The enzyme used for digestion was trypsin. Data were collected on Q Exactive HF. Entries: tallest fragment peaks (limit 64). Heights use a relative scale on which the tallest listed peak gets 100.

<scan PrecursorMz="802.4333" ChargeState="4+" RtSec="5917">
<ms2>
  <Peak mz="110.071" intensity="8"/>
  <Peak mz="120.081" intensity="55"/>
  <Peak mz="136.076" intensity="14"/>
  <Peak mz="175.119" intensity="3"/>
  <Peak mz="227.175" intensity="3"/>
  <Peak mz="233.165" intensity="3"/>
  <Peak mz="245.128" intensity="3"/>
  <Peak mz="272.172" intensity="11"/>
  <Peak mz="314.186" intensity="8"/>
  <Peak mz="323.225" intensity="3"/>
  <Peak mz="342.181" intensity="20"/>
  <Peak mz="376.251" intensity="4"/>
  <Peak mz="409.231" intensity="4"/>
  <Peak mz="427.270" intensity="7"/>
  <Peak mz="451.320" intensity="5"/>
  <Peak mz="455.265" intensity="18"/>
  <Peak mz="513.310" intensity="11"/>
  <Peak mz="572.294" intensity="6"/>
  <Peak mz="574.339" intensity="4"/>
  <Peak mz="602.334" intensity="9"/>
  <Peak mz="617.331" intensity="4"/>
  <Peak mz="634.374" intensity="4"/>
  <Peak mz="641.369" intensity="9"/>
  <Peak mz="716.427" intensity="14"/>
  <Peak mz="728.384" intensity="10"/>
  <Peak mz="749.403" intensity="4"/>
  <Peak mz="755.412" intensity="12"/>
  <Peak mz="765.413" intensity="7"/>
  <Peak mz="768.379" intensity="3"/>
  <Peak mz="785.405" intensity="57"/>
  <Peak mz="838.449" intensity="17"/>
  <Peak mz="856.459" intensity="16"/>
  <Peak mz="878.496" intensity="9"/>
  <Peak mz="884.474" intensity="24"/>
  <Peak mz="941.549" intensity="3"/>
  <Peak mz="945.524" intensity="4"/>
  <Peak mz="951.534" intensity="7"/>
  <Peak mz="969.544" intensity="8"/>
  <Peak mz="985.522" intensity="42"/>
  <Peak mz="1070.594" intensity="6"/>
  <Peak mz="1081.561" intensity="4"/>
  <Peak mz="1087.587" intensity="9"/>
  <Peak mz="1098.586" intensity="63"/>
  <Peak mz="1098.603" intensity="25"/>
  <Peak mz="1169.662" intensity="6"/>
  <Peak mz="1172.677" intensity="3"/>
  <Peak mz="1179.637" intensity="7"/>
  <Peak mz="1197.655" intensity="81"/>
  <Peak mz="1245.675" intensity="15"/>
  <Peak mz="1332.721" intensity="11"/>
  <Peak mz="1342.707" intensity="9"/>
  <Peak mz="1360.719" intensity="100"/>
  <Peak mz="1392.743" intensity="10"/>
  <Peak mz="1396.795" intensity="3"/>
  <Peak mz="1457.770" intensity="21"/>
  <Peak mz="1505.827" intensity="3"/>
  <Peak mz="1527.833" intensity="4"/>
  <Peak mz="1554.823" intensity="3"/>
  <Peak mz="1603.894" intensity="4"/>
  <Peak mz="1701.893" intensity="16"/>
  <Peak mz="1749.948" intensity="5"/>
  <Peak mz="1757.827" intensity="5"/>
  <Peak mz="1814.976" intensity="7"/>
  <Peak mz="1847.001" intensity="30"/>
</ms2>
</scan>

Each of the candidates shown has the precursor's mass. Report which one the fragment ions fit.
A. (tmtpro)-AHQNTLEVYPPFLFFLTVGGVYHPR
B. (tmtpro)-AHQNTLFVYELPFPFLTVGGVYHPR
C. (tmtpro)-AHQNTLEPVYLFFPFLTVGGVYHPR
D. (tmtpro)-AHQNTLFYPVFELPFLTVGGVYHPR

Choice A ((tmtpro)-AHQNTLEVYPPFLFFLTVGGVYHPR). Count the b and y ions that match: 27 for A, 17 for B, 20 for C and 17 for D.

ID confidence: 0.99
Peak identities: 175.119 = y1; 272.172 = y2; 409.231 = y3; 572.294 = y4; 728.384 = y6; 785.405 = y7; 884.474 = y8; 985.522 = y9; 1098.603 = y10; 1245.675 = y11; 1392.743 = y12; 1505.827 = y13; 1749.948 = y15; 1847.001 = y16; 376.251 = b1; 513.310 = b2; 641.369 = b3; 755.412 = b4; 856.459 = b5; 969.544 = b6; 1098.586 = b7; 1197.655 = b8; 1360.719 = b9; 1457.770 = b10; 1554.823 = b11; 1701.893 = b12; 1814.976 = b13; 768.379 = y7-NH3; 838.449 = b5-H2O; 951.534 = b6-H2O; 1081.561 = b7-NH3; 1179.637 = b8-H2O; 1342.707 = b9-H2O; 941.549 = a6; 1070.594 = a7; 1169.662 = a8; 1332.721 = a9; 245.128 = int(PF); 342.181 = int(PPF); 455.265 = int(PPFL); 602.334 = int(PPFLF); 749.403 = int(PPFLFF); 110.071 = H immonium; 120.081 = F immonium; 136.076 = Y immonium